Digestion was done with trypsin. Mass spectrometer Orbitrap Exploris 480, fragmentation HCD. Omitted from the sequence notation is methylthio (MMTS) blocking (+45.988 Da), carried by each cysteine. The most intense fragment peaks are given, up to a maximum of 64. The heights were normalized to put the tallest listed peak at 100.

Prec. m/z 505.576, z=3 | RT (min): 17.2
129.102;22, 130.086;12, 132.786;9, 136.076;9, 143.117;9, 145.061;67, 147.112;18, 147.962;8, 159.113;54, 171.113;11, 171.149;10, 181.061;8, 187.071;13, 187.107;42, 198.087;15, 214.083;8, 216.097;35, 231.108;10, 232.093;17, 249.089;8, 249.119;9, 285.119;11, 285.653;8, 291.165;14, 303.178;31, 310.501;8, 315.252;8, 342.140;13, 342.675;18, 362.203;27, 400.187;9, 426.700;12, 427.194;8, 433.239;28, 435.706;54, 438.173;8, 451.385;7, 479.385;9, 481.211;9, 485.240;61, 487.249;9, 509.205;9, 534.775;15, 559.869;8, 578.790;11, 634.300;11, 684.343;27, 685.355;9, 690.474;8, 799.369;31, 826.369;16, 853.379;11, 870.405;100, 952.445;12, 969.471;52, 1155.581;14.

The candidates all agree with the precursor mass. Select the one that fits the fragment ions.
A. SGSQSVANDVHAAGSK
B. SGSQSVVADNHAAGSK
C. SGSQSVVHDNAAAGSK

B, sequence SGSQSVVADNHAAGSK. b and y ions matched to peaks: 11 for A, 17 for B and 12 for C.

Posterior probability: 99%
Marked peaks: y9 at 870.405 | b2 at 145.061 | y10++ at 485.240 | internal-SV-CO at 159.113 | y9++ at 435.706 | y10 at 969.471 | internal-SV at 187.107 | internal-SQ at 216.097 | y8 at 799.369 | y5 at 433.239 | y7 at 684.343 | y4 at 362.203 | y1-H2O at 129.102 | y1 at 147.112 | y7++ at 342.675 | b3 at 232.093 | internal-SQ-H2O at 198.087 | y11++ at 534.775 | y3 at 291.165 | y12 at 1155.581 | internal-AD at 187.071 | b4-H2O at 342.140 | y1-NH3 at 130.086 | y9-H2O++ at 426.700 | y10-NH3 at 952.445 | y9-NH3 at 853.379 | internal-VA at 171.113 | y8++ at 400.187 | internal-VA-CO at 143.117 | b3-H2O at 214.083 | y6++ at 285.653 | internal-ADNH at 438.173 | y9-NH3++ at 427.194